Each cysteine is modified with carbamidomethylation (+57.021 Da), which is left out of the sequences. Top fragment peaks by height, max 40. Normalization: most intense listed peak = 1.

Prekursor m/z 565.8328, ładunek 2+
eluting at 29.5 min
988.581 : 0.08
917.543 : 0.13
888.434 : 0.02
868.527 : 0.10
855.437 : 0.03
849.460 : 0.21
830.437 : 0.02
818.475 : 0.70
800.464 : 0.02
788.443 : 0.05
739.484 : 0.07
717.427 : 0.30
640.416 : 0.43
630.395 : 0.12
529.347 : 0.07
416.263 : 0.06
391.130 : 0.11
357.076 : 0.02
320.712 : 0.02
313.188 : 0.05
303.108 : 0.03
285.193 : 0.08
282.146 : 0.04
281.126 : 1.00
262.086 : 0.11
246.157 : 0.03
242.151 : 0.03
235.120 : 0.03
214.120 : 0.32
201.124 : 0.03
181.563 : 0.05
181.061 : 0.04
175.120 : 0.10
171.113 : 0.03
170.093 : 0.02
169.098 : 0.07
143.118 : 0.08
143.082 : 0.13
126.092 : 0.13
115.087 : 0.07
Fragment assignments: {"y1 +R": 175.12, "y2 +A": 246.16, "y3 +K(+42.01)": 416.26, "y4 +L": 529.35, "y5 +T": 630.40, "y6 +S": 717.43, "y7 +T": 818.48, "y8 +V": 917.54, "y9 +A": 988.58, "b2 +AA": 143.08, "b3 +A": 214.12, "b4 +V": 313.19, "y7-H2O": 800.46, "a2": 115.09, "a4": 285.19, "int(AV)": 171.11, "int(VT)": 201.12, "int(K(+42.01)A)": 242.15, "imm K(ac)-NH3": 126.09, "imm K(ac)": 143.12}
Best match: AAAVTSTLK(+42.01)AR
Confidence in the match: confident
Other contenders: nothing close
Elemental formula: C48H87N15O16 | Error: +4.9 ppm | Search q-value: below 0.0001 | Organism: Saccharomyces cerevisiae | Precursor neutral mass: 1129.651 Da

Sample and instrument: Species of origin: Saccharomyces cerevisiae. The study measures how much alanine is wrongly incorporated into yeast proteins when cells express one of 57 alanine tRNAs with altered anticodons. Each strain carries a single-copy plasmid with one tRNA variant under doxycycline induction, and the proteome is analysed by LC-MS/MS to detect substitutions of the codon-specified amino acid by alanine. The sample: material: cells; medium: medium lacking leucine and uracil. Cleavage enzyme: trypsin. Fragmentation: HCD; instrument: Orbitrap Eclipse.